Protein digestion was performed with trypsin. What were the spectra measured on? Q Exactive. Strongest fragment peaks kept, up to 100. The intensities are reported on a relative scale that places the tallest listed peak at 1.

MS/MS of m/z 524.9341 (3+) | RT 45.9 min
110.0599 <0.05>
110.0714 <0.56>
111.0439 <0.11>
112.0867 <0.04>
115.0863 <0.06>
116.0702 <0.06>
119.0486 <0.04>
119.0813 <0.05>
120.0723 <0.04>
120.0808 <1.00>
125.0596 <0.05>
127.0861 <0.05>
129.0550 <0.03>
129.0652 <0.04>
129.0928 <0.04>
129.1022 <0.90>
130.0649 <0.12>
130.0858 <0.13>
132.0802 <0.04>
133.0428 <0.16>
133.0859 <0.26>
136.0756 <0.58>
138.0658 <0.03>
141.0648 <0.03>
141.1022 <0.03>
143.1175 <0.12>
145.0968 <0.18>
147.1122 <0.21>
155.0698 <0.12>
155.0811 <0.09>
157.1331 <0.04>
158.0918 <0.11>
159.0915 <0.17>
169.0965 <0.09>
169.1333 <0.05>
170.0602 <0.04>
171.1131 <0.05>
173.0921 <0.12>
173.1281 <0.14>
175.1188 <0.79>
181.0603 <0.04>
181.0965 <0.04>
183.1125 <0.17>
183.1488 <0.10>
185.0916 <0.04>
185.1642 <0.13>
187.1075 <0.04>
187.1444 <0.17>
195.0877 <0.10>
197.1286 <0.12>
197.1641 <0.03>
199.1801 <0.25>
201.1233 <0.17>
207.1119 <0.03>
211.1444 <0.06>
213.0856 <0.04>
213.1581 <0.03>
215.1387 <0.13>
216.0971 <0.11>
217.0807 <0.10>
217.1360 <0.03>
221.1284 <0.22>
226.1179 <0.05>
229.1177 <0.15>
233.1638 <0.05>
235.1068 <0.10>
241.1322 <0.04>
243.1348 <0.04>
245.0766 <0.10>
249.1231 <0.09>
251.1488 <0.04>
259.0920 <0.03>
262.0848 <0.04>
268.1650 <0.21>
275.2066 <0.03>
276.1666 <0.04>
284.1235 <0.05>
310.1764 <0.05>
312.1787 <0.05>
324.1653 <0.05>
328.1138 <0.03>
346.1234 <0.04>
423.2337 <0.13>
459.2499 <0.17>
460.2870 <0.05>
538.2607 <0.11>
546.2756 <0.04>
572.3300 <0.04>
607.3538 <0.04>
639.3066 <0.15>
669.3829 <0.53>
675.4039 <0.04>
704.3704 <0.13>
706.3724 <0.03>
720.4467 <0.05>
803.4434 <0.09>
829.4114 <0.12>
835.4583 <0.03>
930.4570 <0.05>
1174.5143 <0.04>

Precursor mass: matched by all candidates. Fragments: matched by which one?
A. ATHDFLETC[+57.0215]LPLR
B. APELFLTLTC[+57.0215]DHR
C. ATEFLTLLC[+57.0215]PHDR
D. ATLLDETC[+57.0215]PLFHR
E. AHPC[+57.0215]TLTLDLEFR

Candidate D.

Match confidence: very high
Fragment annotation: y1 175.1188, y2 312.1787, y3 459.2499, y4 572.3300, y5 669.3829, y6 829.4114, y7 930.4570, y9 1174.5143, b2 173.0921, y1-NH3 158.0918, b2-H2O 155.0811, b3-H2O 268.1650, a2 145.0968, internal DET-H2O 328.1138, internal DET 346.1234, imm. H 110.0714, imm. R-NH3 112.0867, imm. F 120.0808, imm. C(cam) 133.0428